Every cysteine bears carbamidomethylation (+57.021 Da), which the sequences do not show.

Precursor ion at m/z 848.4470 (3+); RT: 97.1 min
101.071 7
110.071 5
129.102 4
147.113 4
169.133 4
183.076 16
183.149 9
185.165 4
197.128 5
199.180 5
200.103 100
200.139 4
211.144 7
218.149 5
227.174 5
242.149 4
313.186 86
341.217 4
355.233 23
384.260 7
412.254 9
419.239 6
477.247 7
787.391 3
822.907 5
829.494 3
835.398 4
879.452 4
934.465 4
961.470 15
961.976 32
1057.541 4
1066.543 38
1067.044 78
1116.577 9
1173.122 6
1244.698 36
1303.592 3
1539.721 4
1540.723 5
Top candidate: AQLVPLPVSVHVEFAVAATDCVAK with a sodium ion in place of a proton (+21.982 Da) (unlocalised) - 40%; else something unlisted - 60%
Observed mass: 2542.319 Da
Ion assignments:
101.071 imm. Q
110.071 imm. H
129.102 y1-H2O
147.113 y1
169.133 VP-CO internal
183.076 b2-NH3
183.149 PL-CO internal
197.128 VP internal
200.103 b2
200.139 y2-H2O
211.144 PL internal
218.149 y2
242.149 QL internal
313.186 b3
341.217 QLV internal
384.260 a4
412.254 b4
477.247 y4
835.398 y8
934.465 y9
961.470 y18^2
961.976 y18^2 iso1
1057.541 y20-H2O^2
1066.543 y20^2
1067.044 y20^2 iso1
1303.592 y12
1539.721 y14
1540.723 y14 iso1

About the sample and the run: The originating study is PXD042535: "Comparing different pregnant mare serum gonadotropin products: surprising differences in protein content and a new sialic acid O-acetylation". Taxon: Equus caballus. Sample conditions: material: pregnant mare serum gonadotropin product; product: company D. The peptides come from proteins digested with trypsin. Note that the instrument was Q Exactive.